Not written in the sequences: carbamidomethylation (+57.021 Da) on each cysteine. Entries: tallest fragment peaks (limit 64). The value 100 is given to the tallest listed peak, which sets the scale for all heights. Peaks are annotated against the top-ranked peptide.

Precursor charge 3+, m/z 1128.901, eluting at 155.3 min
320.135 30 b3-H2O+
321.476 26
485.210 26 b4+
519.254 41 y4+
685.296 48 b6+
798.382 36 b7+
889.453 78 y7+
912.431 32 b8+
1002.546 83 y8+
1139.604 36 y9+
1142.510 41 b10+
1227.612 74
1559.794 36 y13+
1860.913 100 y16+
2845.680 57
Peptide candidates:
  HAEFEALNTEILGVSVDSVFSHLAWIQTDR (90%)
Elemental formula: C152H230N40O48; Theoretical neutral mass: 3383.6786 Da; Share of listed intensity explained: 79%; Bonds covered: 11 of 29

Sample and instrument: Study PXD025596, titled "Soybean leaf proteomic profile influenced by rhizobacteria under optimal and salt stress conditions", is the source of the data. The sample is from Glycine max. Soybean seeds were inoculated with the rhizobacteria Rhizobium sp. SL42, Hydrogenophaga sp. SL48, or both, with or without Bradyrhizobium japonicum, and grown under optimal or 150 mM NaCl conditions. Leaf proteomes were compared between inoculated and control plants to study growth promotion and salt stress responses. Recorded for this sample: material: leaf; setting: growth chamber, vermiculite; time: 28 days after planting. Proteins were subjected to digestion with trypsin. Acquisition was done on Q Exactive HF.